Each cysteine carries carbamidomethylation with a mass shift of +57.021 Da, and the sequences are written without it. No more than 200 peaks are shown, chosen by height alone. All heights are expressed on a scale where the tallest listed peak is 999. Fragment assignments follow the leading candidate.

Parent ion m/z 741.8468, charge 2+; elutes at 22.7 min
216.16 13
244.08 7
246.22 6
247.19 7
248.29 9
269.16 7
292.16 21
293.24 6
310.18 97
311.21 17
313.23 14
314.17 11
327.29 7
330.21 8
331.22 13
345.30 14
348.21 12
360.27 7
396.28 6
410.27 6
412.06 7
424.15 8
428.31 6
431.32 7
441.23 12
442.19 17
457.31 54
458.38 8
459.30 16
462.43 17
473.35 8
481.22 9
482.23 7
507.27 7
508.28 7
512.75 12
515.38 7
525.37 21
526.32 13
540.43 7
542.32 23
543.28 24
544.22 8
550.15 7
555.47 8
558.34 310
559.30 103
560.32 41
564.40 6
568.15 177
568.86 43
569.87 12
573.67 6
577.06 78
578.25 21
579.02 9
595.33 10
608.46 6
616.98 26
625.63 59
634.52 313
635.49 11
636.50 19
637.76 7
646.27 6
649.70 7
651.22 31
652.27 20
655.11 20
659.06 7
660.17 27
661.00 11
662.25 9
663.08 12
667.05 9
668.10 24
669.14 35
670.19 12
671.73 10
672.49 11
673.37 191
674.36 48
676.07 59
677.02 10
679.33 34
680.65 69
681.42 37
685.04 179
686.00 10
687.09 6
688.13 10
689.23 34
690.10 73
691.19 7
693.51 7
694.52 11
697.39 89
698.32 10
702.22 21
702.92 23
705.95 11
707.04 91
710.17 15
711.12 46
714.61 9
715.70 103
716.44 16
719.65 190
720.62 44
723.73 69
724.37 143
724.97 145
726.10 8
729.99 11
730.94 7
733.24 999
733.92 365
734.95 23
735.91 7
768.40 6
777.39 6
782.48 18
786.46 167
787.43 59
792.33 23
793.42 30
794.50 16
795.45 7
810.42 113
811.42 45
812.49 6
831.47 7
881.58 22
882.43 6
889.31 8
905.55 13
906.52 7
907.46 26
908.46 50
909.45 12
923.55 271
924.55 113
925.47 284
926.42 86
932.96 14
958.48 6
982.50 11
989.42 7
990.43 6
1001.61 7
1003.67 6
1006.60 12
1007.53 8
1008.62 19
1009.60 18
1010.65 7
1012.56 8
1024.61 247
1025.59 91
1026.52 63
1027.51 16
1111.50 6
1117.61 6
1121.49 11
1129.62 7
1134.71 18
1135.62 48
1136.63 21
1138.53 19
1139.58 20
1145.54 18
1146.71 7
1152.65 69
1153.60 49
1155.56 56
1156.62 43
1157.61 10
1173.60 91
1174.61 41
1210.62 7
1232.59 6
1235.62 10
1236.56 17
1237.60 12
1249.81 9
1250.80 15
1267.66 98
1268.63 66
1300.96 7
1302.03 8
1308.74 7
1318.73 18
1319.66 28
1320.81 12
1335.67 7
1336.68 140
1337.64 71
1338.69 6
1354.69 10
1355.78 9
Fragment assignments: 733.24 parent-H2O^2, 634.52 y10^2, 558.34 y4, 925.47 b8, 923.55 y7, 1024.61 y8, 673.37 y5, 685.04 y11^2, 786.46 y6, 1336.68 b11, 810.42 b7, 924.55 y7 13C, 559.30 y4 13C, 1267.66 y10, 310.18 y2, 1025.59 y8 13C, 1173.60 b10, 697.39 b6, 926.42 b8 13C, 1337.64 b11 13C, 1152.65 y9, 1268.63 y10 13C, 1026.52 b9, 787.43 y6 13C, 1155.56 b10-H2O, 457.31 y3, 908.46 b8-NH3, 1153.60 y9 13C, 1135.62 y9-NH3, 674.36 y5 13C, 811.42 b7 13C, 1174.61 b10 13C, 560.32 b5, 679.33 b6-H2O, 793.42 b7-NH3, 1319.66 b11-NH3, 907.46 b8-H2O, 543.28 b5-NH3, 542.32 b5-H2O, 792.33 b7-H2O, 292.16 y2-H2O, 1136.63 y9-NH3 13C, 1027.51 b9 13C, 794.50 b7-NH3 13C, 909.45 b8-NH3 13C, 1320.81 b11-NH3 13C, 698.32 b6 13C, 458.38 y3 13C, 544.22 b5-NH3 13C
Matches:
1) NTDQTHLDTFYK (confident)
Modified residues: none; Molecular formula: C65H95N17O23; Calculated mass: 1481.6787 Da; Precursor error: +0.3 ppm; Matched intensity: 60%; Backbone bonds with an ion: 11 of 11; Species: Eubacterium limosum; Residues whose order the peaks leave open: none

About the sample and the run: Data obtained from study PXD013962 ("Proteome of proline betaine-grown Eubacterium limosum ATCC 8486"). Taxon: Eubacterium limosum. The proteins were cleaved with trypsin. Mass spectrometer used: Orbitrap Fusion. The fragment scans are low resolution (about ±0.5 m/z).